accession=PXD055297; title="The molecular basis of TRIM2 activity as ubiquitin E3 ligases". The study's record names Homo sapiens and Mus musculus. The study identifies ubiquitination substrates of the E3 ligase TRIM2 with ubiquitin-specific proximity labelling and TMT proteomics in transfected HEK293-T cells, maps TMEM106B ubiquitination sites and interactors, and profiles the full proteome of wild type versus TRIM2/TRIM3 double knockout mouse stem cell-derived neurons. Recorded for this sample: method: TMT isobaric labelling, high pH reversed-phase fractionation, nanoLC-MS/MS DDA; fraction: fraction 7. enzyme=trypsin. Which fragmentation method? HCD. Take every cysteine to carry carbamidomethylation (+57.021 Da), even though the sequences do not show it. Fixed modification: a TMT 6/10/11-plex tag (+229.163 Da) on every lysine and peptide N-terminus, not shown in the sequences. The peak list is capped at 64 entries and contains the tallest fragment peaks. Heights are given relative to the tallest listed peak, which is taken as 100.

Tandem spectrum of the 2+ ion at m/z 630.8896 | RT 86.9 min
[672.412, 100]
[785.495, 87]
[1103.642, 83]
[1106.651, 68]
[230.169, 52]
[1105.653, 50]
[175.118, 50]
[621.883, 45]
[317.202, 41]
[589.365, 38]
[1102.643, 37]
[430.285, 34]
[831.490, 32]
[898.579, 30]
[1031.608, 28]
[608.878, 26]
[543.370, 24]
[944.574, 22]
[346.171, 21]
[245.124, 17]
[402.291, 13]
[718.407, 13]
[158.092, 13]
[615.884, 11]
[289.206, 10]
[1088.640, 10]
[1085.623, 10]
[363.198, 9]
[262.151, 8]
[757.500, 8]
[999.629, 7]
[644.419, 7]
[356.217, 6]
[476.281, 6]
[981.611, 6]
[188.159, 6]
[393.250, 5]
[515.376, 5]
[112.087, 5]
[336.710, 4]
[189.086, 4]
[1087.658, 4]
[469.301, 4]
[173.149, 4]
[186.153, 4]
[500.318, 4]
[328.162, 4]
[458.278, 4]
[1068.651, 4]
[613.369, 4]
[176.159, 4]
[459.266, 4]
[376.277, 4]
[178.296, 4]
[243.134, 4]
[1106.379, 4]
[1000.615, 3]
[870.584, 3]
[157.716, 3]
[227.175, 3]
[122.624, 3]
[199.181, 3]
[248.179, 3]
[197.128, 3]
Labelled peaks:
175.118 y_1+ +R
262.151 y_2+ +S
363.198 y_3+ +T
476.281 y_4+ +I
589.365 y_5+ +L
718.407 y_6+ +E
831.490 y_7+ +L
944.574 y_8+ +I
317.202 b_1+ +S
430.285 b_2+ +I
543.370 b_3+ +L
672.412 b_4+ +E
785.495 b_5+ +L
898.579 b_6+ +I
999.629 b_7+ +T
158.092 y_1-NH3+
245.124 y_2-NH3+
346.171 y_3-NH3+
981.611 b_7-H2O+
1068.651 b_8-H2O+
289.206 a_1+
402.291 a_2+
515.376 a_3+
644.419 a_4+
757.500 a_5+
870.584 a_6+
621.883 precursor-H2O++
189.086 int TS
199.181 int IL-CO
227.175 int IL
243.134 int LE
356.217 int ILE
469.301 int ILEL
112.087 imm R-NH3
230.169 cleaved tag
Best candidate: SILELITSR 0.99
Calculated mass: 1259.7652 Da | Explained intensity: 65% | Measured neutral mass: 1259.765 Da | Cleavage: one end was not made by the enzyme | Residues the ladder does not order: none